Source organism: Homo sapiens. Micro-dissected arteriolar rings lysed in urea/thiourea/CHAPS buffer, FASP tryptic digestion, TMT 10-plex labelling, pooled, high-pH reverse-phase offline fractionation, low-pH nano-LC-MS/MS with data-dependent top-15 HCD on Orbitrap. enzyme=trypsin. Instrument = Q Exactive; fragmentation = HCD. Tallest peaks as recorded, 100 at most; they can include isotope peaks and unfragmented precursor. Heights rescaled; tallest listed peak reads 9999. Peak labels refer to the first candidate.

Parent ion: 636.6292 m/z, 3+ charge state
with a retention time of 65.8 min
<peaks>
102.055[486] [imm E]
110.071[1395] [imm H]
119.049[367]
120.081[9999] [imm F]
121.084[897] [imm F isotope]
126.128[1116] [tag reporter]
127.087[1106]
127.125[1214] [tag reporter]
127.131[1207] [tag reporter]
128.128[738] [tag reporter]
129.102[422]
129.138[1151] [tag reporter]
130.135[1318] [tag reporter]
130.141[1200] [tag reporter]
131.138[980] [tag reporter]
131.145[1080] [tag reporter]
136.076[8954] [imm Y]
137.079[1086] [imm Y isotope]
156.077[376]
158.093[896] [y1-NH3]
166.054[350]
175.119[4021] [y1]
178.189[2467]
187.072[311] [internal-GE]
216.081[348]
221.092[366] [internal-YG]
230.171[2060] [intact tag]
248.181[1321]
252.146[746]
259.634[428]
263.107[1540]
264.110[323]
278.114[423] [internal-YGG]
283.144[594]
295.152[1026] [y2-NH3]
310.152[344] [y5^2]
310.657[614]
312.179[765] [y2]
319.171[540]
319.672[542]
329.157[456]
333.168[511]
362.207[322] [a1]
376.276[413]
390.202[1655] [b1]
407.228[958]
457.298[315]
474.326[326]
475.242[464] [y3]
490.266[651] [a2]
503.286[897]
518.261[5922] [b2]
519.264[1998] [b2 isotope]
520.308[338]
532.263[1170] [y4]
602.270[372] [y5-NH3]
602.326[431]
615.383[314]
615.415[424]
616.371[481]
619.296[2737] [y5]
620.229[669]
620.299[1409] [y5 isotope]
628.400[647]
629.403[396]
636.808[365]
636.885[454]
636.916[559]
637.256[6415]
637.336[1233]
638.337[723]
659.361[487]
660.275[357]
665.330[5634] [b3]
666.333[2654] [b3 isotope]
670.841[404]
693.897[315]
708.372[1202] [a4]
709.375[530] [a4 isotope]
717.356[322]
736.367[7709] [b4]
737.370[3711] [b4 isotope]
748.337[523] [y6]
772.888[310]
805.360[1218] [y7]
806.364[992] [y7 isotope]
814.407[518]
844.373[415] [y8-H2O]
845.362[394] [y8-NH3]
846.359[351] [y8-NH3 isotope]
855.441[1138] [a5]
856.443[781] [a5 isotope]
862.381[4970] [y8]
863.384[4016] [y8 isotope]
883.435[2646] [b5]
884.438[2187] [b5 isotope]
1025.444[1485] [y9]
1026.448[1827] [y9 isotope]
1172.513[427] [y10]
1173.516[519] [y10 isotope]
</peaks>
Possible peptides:
* (tmt)-C(cam)QFAFYGGESGYHR | 99%
Formula: C83[13C]4H119N22[15N]O24S | Calculated monoisotopic mass: 1906.8624 Da | Observed mass: 1906.866 Da | Order taken from the database: none